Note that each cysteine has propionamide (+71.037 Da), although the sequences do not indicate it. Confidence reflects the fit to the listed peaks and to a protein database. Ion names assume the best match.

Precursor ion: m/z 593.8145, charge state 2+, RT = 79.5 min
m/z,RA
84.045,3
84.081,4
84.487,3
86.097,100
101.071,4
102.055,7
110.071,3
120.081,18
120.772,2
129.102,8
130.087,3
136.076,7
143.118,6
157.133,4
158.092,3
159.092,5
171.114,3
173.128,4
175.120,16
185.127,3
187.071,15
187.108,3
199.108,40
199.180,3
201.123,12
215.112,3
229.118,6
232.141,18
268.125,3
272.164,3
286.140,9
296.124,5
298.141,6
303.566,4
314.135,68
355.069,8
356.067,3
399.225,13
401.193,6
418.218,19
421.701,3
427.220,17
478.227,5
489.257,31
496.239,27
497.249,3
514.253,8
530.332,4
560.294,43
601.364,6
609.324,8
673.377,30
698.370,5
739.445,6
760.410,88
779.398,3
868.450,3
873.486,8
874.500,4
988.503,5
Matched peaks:
175.120	y1 +R
232.141	y2 +G
418.218	y3 +W
489.257	y4 +A
560.294	y5 +A
673.377	y6 +L
760.410	y7 +S
873.486	y8 +I
199.108	b2 +[Formyl]-VA
314.135	b3 +D
427.220	b4 +I
514.253	b5 +S
698.370	b7 +LA
158.092	y1-NH3
215.112	y2-NH3
401.193	y3-NH3
296.124	b3-H2O
496.239	b5-H2O
609.324	b6-H2O
171.114	a2
286.140	a3
399.225	a4
157.133	int(LA-CO)
173.128	int(IS-CO)
185.127	int(LA)
187.071	int(AD)
201.123	int(IS)
229.118	int(DI)
86.097	imm L/I
159.092	imm W
Match: [Formyl]-VADISLAAWGR
Probability correct: 90%
PTMs: formylation on the N-terminus
Precursor error: +0.2 ppm
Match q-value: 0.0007
Observed mass: 1185.614 Da
Residues the ladder does not order: V1-A2

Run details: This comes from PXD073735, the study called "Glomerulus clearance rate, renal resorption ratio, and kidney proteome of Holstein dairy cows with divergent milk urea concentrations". Organism: Bos taurus. Recorded for this sample: strain: German Holstein; material: kidney cortex and medulla; medium: total mixed ration, 15% crude protein. The digestion used trypsin. The mass spectrometer was Q Exactive HF.